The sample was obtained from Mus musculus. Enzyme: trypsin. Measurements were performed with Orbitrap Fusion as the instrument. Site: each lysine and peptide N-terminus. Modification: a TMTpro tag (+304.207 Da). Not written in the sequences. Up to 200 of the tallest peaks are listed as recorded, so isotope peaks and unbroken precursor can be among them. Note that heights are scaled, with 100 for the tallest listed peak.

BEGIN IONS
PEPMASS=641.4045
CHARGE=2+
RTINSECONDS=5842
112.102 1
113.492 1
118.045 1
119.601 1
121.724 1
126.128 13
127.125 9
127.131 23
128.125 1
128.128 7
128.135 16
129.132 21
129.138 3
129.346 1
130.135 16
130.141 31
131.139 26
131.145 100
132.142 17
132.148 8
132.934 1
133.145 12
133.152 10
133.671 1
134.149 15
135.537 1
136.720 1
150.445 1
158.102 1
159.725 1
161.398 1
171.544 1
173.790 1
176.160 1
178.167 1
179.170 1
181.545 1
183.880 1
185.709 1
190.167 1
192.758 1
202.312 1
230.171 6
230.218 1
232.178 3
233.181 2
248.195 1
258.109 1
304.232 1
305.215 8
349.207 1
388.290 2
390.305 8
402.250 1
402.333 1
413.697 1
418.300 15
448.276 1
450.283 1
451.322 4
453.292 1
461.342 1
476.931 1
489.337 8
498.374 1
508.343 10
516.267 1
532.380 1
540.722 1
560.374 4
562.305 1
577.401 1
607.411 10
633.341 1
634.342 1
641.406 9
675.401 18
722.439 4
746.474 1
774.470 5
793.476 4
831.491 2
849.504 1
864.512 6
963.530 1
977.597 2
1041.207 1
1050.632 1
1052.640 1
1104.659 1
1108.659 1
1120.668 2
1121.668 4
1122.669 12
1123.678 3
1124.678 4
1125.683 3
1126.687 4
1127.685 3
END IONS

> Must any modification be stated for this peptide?
Modifications to report: none.

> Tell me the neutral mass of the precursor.
Result 1280.794 Da; calc: (m/z − 1.00728) × 2.

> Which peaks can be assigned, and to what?
reporter (131.145), reporter (130.141), reporter (131.139), reporter (127.131), reporter (129.132), b_4 (675.401), reporter (132.142), reporter (130.135), reporter (128.135), b_1 (418.300), reporter (134.149), reporter (126.128), reporter (133.145), y_2 (508.343), reporter (133.152), y_3 (607.411), reporter (127.125), prec 2+ (641.406), reporter (132.148), cleaved tag (305.215), b_2 (489.337), a_1 (390.305), reporter (128.128), y_6 (864.512), b_5 (774.470), y_4 (722.439), b_3 (560.374), y_1 (451.322), y_5 (793.476), reporter (129.138), b_6 (831.491), internal-AAD (258.109), a_2 (461.342), a_5 (746.474), a_3 (532.380), reporter (128.125)

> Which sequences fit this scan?
LAADVGK
Estimated confidence: near certain, 99%

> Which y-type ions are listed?
y1, y2, y3, y4, y5 and y6.